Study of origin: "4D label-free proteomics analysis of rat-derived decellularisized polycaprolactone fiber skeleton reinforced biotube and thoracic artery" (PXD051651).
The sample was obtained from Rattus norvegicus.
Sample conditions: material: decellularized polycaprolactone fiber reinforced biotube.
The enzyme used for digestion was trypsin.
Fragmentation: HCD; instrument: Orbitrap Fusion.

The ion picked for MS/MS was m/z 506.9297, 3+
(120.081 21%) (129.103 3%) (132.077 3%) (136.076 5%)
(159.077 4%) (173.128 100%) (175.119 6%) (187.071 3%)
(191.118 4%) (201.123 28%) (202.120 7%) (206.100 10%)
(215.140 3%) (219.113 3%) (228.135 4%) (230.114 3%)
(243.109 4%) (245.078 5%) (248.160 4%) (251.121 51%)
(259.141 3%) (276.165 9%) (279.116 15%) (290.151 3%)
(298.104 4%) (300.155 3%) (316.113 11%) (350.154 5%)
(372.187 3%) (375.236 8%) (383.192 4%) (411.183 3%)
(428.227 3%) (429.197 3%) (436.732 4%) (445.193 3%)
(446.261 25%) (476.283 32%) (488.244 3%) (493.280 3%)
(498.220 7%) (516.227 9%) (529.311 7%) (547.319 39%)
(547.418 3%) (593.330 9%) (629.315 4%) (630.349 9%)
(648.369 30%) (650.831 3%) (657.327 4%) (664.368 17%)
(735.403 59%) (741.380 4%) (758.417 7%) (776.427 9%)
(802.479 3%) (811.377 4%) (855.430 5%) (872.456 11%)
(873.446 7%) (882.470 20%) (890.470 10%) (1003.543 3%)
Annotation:
175.119 → y1 +R
276.165 → y2 +T
375.236 → y3 +V
476.283 → y4 +T
547.319 → y5 +A
648.369 → y6 +T
776.427 → y7 +Q
890.470 → y8 +N
1003.543 → y9 +L
201.123 → b2 +SL
445.193 → b4 +ED
516.227 → b5 +A
629.315 → b6 +L
259.141 → y2-NH3
529.311 → y5-H2O
758.417 → y7-H2O
872.456 → y8-H2O
873.446 → y8-NH3
436.732 → y8-H2O 2+
493.280 → y9-H2O 2+
650.831 → y12-H2O 2+
498.220 → b5-H2O
173.128 → a2
159.077 → internal-DA-CO
187.071 → internal-DA
202.120 → internal-QT-CO
228.135 → internal-LN
230.114 → internal-QT
243.109 → internal-NQ
245.078 → internal-ED
298.104 → internal-EDA-H2O
300.155 → internal-DAL
316.113 → internal-EDA
429.197 → internal-LEDA
Putative peptide: SLEDALNQTATVTR
Estimated confidence: confident
Formula: C62H107N19O25
Calculated mass: 1517.7686 Da
Precursor mass error: -0.8 ppm
Intensity explained: 56%
Backbone bonds with an ion: 11 of 13
Protein: MICOS complex subunit Mic60 (Immt, Q3KR86)
Taxon: Rattus norvegicus
Neutral mass: 1517.767 Da
Residues whose order the peaks leave open: S1-L2, E3-D4
Looks chimeric with: MFAAFPTTK (2+, m/z 507.26): y2 248.160, b2 279.116, b3 350.154, y4 446.261, y5 593.330, y6 664.368, y7 735.403, y8 882.470